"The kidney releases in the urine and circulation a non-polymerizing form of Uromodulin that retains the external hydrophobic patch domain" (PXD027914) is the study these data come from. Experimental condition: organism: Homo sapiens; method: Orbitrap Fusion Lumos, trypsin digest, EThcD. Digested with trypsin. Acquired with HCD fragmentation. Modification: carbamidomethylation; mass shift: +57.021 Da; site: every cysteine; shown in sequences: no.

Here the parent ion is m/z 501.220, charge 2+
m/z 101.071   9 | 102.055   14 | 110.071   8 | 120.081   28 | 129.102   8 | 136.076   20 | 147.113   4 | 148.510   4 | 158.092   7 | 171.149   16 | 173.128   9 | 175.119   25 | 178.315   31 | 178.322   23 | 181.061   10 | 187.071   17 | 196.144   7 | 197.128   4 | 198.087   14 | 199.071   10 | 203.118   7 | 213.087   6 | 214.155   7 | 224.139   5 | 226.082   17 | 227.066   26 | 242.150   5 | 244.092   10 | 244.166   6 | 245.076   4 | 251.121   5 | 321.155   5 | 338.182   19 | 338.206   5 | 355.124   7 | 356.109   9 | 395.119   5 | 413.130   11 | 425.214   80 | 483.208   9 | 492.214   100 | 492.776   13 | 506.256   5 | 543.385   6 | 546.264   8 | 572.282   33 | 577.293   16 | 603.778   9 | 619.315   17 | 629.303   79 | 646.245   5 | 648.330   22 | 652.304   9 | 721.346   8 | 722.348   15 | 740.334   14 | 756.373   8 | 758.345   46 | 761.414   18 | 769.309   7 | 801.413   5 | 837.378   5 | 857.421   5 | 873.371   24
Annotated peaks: y1 +R at 175.119; y2 +Y at 338.182; y3 +S at 425.214; y4 +F at 572.282; y5 +G at 629.303; y6 +E at 758.345; y7 +D at 873.371; b2 +QD at 244.092; y1-NH3 at 158.092; y2-NH3 at 321.155; y6-H2O at 740.334; b2-H2O at 226.082; b2-NH3 at 227.066; b3-H2O at 355.124; b3-NH3 at 356.109; b4-NH3 at 413.130; b6-H2O at 646.245; a1 at 101.071; prec-H2O(2+) at 492.214; int EG at 187.071; int DE at 245.076; imm. E at 102.055; imm. F at 120.081; imm. Y at 136.076
Call: QDEGFSYR
How sure: 0.99
Mods: none
Bond coverage: 7 of 7
Precursor neutral mass: 1000.425 Da